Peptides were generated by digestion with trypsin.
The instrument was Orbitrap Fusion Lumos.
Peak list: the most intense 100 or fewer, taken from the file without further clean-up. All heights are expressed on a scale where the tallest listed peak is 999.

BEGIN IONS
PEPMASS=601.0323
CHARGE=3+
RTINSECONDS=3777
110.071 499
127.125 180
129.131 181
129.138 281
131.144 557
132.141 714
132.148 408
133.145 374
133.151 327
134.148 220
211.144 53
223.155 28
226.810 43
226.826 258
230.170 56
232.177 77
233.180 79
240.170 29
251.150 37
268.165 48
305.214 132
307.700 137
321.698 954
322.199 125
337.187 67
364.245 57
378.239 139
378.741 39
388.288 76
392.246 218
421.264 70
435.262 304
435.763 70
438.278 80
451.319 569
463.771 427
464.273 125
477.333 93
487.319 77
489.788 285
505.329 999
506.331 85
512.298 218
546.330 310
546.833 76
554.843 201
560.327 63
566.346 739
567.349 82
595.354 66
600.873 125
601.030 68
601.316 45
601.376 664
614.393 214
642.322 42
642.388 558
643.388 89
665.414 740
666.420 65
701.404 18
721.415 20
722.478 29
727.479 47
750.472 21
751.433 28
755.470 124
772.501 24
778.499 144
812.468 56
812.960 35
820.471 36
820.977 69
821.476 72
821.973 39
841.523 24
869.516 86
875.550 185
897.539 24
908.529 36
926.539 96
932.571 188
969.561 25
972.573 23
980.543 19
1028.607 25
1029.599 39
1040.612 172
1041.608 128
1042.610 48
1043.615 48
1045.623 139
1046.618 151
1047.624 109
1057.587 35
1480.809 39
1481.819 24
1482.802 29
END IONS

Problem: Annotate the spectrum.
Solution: 451.32 y1, 566.35 y2, 665.41 y3, 778.50 y4, 875.55 y5, 438.28 y5++, 932.57 y6, 1046.62 y7, 392.25 b1, 505.33 b2, 642.39 b3, 321.70 b3++, 755.47 b4, 378.24 b4++, 869.52 b5, 435.26 b5++, 926.54 b6, 463.77 b6++, 512.30 b7++, 1028.61 y7-H2O, 487.32 b2-H2O, 908.53 b6-H2O, 560.33 b8-NH3++, 477.33 a2, 614.39 a3, 727.48 a4, 841.52 a5, 595.35 precursor-NH3+++, 601.03 precursor+++, 211.14 internal-PI, 223.16 internal-LH-CO, 251.15 internal-LH, 268.17 internal-GPI, 110.07 immonium H, 305.21 tag ion, 127.13 reporter, 129.13 reporter, 129.14 reporter, 131.14 reporter, 132.14 reporter, 132.15 reporter, 133.15 reporter, 133.15 reporter, 134.15 reporter, 322.20 b3++ 13C, 378.74 b4++ 13C, 435.76 b5++ 13C, 464.27 b6++ 13C, 506.33 b2 13C, 567.35 y2 13C, 643.39 b3 13C, 666.42 y3 13C, 1047.62 y7 13C

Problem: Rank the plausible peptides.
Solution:
1. (+304.21)-SLHLNGPIVDK(+304.21) [confident]

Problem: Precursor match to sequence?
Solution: Since the calculated m/z is 601.0324, the error works out to -0.2 ppm.

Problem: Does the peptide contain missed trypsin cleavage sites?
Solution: No missed cleavages.

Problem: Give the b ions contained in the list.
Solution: b1, b2, b3, b4, b5, b6 and b7.

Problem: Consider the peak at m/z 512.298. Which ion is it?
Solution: m/z 512.298 represents b7++, namely the first 7 residues (SLHLNGP), charge 2+.